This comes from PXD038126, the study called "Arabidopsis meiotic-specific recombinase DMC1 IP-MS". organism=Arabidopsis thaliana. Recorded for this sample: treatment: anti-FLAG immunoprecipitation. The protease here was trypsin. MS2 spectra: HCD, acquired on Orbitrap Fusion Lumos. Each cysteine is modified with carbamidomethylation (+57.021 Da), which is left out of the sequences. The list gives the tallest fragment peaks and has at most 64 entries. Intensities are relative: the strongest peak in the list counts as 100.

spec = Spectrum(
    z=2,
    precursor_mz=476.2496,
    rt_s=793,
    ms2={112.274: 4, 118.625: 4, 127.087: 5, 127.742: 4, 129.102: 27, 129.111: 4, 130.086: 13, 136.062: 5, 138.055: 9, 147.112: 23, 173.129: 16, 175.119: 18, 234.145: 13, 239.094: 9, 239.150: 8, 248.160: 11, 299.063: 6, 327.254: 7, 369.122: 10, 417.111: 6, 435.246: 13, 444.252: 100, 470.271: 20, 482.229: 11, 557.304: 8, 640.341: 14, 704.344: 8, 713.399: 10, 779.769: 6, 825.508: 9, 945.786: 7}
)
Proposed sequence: VRVDSM(+15.99)TK (prob. 99%)
Chemical formula: C38H70N12O14S; Mass error: -0.9 ppm; Explained intensity: 61%; Protein match: T-complex protein 1 subunit beta (CCT2, Q940P8); Residues: 251-258; Taxon: Arabidopsis thaliana; Measured neutral mass: 950.485 Da; Order taken from the database: V1-D4
Peak annotations:
- 129.10: y1-H2O+
- 130.09: y1-NH3+
- 147.11: y1+
- 239.15: b2-NH3+
- 248.16: y2+
- 327.25: a3+
- 444.25: precursor-CH4SO++
- 470.27: b4+
- 482.23: y4+
- 557.30: b5+
- 640.34: b6-CH4SO+
- 704.34: b6+